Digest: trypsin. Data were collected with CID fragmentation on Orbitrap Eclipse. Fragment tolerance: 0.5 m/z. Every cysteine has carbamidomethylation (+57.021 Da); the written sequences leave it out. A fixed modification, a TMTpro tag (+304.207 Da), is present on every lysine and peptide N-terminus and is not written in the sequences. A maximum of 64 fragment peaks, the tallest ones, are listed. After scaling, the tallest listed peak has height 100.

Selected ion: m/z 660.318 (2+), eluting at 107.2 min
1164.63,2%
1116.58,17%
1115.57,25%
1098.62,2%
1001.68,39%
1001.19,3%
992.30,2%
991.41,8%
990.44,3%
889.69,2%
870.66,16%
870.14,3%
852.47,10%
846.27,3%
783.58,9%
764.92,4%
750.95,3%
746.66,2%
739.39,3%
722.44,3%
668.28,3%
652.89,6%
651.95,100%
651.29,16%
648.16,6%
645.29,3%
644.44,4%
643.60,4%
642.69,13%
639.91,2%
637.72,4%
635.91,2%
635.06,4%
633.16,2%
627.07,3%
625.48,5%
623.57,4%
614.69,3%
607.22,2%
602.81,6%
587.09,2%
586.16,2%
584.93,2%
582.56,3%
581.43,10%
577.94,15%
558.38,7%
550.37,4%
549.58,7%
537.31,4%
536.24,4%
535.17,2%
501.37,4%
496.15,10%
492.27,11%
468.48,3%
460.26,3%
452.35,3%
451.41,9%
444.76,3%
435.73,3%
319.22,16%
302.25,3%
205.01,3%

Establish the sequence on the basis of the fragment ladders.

From precursor m/z 660.318 and charge 2+, the neutral mass comes to 1318.621 Da.

From the C-terminus, the y series, with water plus one proton (19.018) as its origin:
y2 319.22: +300.20 = maybe H + Y, or N + W; order not shown
y 739.39: +420.17 = a gap of unknown composition
y 852.47: +113.08 = L/I
Difference between MH+ and the last y ion: 467.16 = Y with the terminal +304.21

b ions read from the N-terminal end; the starting point is a proton (1.007):
b1 468.48: +467.47 = Y with the terminal +304.21
b2 581.43: +112.95 = L/I
b4 783.58: +202.15 = maybe A + M, or D + S, or T + T; order not shown
b5 870.66: +87.08 = S
b6 1001.68: +131.02 = M
b7 1115.57: +113.89 = N
Difference between MH+ less water and the last b ion: 186.05 = W

So far the sequence reads YL<202.15>SMNW, with masses in place of the unread parts. Any L could be I.

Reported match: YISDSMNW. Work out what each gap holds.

202.15 = SD (calculated 202.059)
Peptide mass: 1318.619 Da (calculated).

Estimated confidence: 99%
Fragment ions:
mz,ion
1001.68,b6
1115.57,b7
1116.58,b7 13C
651.29,parent-H2O++
319.22,y2
870.66,b5
581.43,b2
852.47,y7
783.58,b4
582.56,b2 13C
302.25,y2-NH3
468.48,b1
739.39,y6
1098.62,b7-NH3